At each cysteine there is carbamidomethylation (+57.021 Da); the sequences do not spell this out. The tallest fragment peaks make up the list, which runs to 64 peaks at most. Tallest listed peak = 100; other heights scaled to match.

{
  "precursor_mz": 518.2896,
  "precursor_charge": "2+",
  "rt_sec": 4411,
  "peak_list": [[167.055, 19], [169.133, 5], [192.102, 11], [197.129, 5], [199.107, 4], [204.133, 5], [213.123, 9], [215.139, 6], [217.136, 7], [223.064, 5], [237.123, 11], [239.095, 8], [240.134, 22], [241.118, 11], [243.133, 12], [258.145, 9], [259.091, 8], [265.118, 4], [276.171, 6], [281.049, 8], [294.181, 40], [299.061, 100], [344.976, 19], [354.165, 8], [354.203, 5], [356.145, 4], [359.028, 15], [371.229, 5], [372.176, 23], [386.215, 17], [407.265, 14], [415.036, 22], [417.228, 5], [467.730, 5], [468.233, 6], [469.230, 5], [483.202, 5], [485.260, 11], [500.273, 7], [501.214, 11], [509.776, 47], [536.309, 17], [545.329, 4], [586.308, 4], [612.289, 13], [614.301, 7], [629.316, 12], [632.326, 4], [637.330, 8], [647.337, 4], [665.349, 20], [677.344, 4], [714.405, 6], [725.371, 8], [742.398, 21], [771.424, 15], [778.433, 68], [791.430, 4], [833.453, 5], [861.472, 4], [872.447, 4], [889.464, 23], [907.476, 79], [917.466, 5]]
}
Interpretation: KELEELFK
Match confidence: 99%
Formula: C48H78N10O15
Calculated mass: 1034.5648 Da
Share of listed intensity explained: 58%
Source protein: Pyruvate carboxylase c-terminal domain (pycA, O67484)
Location: 440-447
Neutral mass: 1034.565 Da
Order not shown by the fragments: none
Fragment ions: {"294.181": "y(2)+", "407.265": "y(3)+", "536.309": "y(4)+", "665.349": "y(5)+", "778.433": "y(6)+", "907.476": "y(7)+", "258.145": "b(2)+", "371.229": "b(3)+", "500.273": "b(4)+", "629.316": "b(5)+", "742.398": "b(6)+", "889.464": "b(7)+", "276.171": "y(2)-H2O+", "647.337": "y(5)-H2O+", "240.134": "b(2)-H2O+", "241.118": "b(2)-NH3+", "354.203": "b(3)-NH3+", "612.289": "b(5)-NH3+", "725.371": "b(6)-NH3+", "872.447": "b(7)-NH3+", "714.405": "a(6)+", "861.472": "a(7)+", "509.776": "parent-NH3++", "215.139": "int. EL-CO", "243.133": "int. EL", "259.091": "int. EE", "354.165": "int. ELE-H2O", "372.176": "int. ELE", "485.260": "int. LEEL"}

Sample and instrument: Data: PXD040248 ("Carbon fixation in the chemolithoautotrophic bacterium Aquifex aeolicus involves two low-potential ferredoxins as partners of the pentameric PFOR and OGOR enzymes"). The analysed material came from Aquifex aeolicus. The sample: strain: VF5; material: cells; medium: SME mineral medium with thiosulfate under H2/CO2; time: late exponential phase; extract: total protein extract (5% SDS), S-Trap digestion. Digestion was done with trypsin. Note that the data were acquired on Q Exactive with HCD fragmentation.